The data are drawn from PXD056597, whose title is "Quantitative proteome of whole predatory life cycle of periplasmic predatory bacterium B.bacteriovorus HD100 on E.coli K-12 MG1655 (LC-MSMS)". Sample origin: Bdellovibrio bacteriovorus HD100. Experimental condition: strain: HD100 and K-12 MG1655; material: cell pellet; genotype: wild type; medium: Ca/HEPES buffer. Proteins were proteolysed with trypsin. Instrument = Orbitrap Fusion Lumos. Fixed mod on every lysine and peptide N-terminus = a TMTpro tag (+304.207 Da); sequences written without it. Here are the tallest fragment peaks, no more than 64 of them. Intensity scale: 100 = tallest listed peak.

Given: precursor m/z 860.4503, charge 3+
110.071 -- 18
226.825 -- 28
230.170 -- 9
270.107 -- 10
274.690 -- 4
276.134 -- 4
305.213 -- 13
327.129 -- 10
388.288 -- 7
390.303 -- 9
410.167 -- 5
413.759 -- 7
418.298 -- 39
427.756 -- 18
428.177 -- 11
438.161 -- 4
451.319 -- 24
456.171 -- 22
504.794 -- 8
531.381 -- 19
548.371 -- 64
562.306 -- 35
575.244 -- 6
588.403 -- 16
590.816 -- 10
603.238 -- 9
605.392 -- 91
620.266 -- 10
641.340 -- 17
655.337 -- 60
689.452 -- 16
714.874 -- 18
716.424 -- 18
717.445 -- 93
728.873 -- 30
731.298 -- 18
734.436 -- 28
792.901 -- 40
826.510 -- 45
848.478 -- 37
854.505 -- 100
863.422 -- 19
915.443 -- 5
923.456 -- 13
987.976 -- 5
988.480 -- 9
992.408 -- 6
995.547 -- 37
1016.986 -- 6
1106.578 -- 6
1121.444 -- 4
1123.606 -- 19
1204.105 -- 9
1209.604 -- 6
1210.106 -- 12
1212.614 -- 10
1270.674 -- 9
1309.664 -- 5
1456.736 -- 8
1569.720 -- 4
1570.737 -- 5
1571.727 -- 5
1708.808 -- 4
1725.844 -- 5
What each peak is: 451.319 y1, 548.371 y2, 274.690 y2++, 605.392 y3, 734.436 y4, 848.478 y5, 995.547 y6, 1270.674 y8, 1725.844 y13, 863.422 y13++, 418.298 b1, 531.381 b2, 588.403 b3, 717.445 b4, 854.505 b5, 427.756 b5++, 504.794 b7++, 1123.606 b8, 562.306 b8++, 590.816 b9++, 1309.664 b10, 655.337 b10++, 1456.736 b11, 728.873 b11++, 792.901 b12++, 923.456 b14++, 987.976 b15++, 716.424 y4-H2O, 1106.578 y7-NH3, 1708.808 y13-NH3, 390.303 a1, 689.452 a4, 826.510 a5, 270.107 int PGD, 276.134 int FQ, 327.129 int PGDG, 456.171 int PGDGE, 603.238 int PGDGEF, 110.071 Imm-H, 305.213 intact tag, 988.480 b15++ M+1
Putative peptide: ILGEHPGDGEFQFNEGPK, probability 99%
Elemental formula: C104[13C]14H177N25[15N]4O35
Mass error: -0.9 ppm
Bonds covered: 16 of 17
Source protein: Uncharacterized protein (Bd3757, Q6MH08)
Position in protein: 158-175
Protein's organism: Bdellovibrio bacteriovorus
Measured neutral mass: 2578.329 Da
Stretches of unproven order: P6-G7